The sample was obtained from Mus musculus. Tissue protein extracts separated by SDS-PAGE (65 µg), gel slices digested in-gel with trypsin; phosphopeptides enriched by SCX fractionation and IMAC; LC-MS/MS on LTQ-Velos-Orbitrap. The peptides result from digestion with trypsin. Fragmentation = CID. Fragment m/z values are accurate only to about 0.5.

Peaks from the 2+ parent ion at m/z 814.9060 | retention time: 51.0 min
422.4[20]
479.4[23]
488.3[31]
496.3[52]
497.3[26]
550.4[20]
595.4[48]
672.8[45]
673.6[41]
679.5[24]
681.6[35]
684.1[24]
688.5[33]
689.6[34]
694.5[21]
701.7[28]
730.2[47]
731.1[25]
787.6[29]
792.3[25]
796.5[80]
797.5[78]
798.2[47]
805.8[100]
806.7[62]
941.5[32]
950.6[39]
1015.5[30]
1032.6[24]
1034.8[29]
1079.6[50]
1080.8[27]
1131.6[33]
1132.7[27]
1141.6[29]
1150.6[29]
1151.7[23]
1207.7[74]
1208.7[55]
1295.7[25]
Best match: (cam)-IGGHGAEYVAEALER
Probability: 0.80
Also possible: IGGH(cam)GAEYVAEALER [0.05]
Too few site-determining ions to place the modification firmly.
Source protein: Alpha-globin (Hbat1, A8DUV1) | Species: Mus musculus | Measured neutral mass: 1627.797 Da
Identified fragments (best match):
* 488.3 = y4
* 688.5 = y6
* 787.6 = y7
* 950.6 = y8
* 1079.6 = y9
* 1150.6 = y10
* 1207.7 = y11
* 672.8 = y12²⁺
* 701.7 = y13²⁺
* 730.2 = y14²⁺
* 422.4 = b4
* 479.4 = b5
* 550.4 = b6
* 679.5 = b7
* 941.5 = b9
* 1141.6 = b11
* 805.8 = prec-H2O²⁺
* 1080.8 = y9+i
* 1151.7 = y10+i
* 1208.7 = y11+i